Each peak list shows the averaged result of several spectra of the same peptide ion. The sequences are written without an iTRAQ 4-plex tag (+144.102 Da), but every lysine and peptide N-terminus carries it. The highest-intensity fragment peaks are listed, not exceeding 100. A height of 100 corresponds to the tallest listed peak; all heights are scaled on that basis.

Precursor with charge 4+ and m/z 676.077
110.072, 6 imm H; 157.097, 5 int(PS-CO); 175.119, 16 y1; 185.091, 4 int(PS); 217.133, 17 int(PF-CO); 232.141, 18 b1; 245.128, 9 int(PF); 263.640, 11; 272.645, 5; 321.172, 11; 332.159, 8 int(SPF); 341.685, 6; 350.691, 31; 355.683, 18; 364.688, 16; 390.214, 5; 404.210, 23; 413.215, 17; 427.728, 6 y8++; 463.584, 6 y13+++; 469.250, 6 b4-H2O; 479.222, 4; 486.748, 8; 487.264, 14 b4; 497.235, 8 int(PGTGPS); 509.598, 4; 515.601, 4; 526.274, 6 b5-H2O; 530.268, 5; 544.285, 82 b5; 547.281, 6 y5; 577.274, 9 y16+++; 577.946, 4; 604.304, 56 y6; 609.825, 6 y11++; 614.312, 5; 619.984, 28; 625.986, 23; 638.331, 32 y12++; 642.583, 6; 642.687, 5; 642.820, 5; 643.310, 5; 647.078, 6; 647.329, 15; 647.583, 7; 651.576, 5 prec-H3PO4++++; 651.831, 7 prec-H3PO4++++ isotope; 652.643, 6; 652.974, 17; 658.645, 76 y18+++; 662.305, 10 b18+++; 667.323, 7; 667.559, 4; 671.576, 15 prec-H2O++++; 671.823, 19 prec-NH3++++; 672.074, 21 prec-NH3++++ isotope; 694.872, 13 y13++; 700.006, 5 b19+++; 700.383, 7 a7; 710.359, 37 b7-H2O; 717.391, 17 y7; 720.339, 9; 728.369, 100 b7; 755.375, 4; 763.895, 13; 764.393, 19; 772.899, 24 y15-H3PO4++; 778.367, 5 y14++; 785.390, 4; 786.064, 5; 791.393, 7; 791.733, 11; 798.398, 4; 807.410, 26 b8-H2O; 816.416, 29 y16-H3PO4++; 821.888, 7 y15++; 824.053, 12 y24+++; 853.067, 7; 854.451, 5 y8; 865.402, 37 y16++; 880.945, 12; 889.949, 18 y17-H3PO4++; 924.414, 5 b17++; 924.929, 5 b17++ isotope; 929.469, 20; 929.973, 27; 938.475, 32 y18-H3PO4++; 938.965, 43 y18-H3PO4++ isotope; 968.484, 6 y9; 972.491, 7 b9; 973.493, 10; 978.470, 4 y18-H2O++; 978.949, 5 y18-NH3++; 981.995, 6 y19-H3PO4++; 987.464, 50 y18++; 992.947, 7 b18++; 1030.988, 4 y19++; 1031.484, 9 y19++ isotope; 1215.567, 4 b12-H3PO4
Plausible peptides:
1. SPGTGPSPFSSS(+79.97)LGHINHLGGSLDR: 0.80
2. SPGTGPSPFSS(+79.97)SLGHINHLGGSLDR: 0.15
From protein: NEDD4-binding protein 3 (N4bp3, Q8C7U1)
Location: 194-218
Taxon: Mus musculus

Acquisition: The sample comes from Mus musculus. The experiment used HCD for fragmentation.